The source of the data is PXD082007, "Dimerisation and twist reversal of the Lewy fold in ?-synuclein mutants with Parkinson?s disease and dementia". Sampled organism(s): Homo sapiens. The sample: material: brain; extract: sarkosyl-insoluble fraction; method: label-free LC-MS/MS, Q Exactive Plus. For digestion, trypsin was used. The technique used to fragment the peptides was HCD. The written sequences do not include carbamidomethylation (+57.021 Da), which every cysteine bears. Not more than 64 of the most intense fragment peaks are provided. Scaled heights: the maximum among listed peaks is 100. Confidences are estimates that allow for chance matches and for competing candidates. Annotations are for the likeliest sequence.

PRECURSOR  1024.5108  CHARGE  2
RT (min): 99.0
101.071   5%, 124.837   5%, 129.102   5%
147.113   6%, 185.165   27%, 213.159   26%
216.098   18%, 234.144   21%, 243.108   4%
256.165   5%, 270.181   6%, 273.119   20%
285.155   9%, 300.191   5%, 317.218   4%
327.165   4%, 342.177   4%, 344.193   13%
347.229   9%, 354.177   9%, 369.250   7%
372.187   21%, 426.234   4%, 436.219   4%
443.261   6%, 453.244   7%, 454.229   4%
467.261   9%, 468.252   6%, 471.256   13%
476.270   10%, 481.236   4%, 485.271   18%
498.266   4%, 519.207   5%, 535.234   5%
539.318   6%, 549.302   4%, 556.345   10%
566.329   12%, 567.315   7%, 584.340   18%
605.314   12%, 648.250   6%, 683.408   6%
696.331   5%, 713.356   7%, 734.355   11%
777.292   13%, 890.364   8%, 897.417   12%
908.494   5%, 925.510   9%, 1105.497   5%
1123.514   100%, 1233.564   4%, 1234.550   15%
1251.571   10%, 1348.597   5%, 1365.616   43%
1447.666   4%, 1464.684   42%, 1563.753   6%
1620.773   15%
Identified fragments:
y1 147.113
y2 234.144
y3 347.229
y4 476.270
y5 605.314
y6 734.355
y7 897.417
y9 1123.514
y10 1251.571
y11 1365.616
y12 1464.684
y13 1563.753
y14 1620.773
b2 213.159
b3 300.191
b5 485.271
b6 584.340
b7 683.408
b9 925.510
y1-H2O 129.102
y9-H2O 1105.497
y10-H2O 1233.564
y10-NH3 1234.550
y11-NH3 1348.597
y12-NH3 1447.666
b5-H2O 467.261
b6-H2O 566.329
b6-NH3 567.315
a2 185.165
a6 556.345
SQ internal 216.098
NQ internal 243.108
GVV internal 256.165
SQG internal 273.119
QGV internal 285.155
VNQ internal 342.177
VSQG internal 372.187
PEYE internal 519.207
PEYEE internal 648.250
PEYEEE internal 777.292
Q immonium 101.071
Match: LVSQGVVNQPEYEEEISK
Probability correct: 0.99
Mods: none | Molecular formula: C89H142N22O33 | Error: -1.9 ppm | Matched intensity: 81% | Backbone bonds with an ion: 15 of 17 | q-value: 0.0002 | From protein: 2-oxoglutarate dehydrogenase complex component E1 (OGDH, Q02218) | Protein's organism: Homo sapiens | Neutral mass: 2047.007 Da | Residues the ladder does not order: L1-V2, P10-E11